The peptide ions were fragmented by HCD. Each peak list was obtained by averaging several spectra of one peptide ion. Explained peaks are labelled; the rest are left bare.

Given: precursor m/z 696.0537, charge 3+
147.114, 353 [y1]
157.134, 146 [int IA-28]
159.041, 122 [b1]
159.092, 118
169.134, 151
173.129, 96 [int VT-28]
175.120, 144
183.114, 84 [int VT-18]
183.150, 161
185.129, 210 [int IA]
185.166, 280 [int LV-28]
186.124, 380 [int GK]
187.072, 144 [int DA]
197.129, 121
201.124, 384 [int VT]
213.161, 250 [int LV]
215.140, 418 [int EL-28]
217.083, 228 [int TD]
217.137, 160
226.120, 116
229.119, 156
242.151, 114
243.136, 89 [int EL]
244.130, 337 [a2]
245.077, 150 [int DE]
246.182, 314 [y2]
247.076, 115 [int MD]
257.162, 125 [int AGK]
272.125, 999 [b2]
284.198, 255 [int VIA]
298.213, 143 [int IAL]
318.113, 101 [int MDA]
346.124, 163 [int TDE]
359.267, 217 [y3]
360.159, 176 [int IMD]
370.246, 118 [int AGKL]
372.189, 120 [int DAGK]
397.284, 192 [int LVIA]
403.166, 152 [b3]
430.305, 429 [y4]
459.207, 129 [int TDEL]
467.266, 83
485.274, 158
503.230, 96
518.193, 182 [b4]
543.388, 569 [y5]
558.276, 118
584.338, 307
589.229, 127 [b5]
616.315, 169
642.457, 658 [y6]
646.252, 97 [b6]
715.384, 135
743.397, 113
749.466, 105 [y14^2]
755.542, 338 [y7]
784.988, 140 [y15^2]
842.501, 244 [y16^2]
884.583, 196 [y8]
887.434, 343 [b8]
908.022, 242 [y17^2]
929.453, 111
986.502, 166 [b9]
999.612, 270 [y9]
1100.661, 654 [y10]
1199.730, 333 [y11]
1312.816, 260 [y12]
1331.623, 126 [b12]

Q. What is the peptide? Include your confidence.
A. [Carbamyl]-DIMDAGKLVTDELVIALVK (high)

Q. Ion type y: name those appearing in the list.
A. y1, y2, y3, y4, y5, y6, y7, y8, y9, y10, y11, y12, y14, y15, y16 and y17.

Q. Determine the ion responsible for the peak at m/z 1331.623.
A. The identity of the m/z 1331.623 peak is b12: the first 12 residues (DIMDAGKLVTDE), charge 1+.

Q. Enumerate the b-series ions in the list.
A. b1, b2, b3, b4, b5, b6, b8, b9 and b12.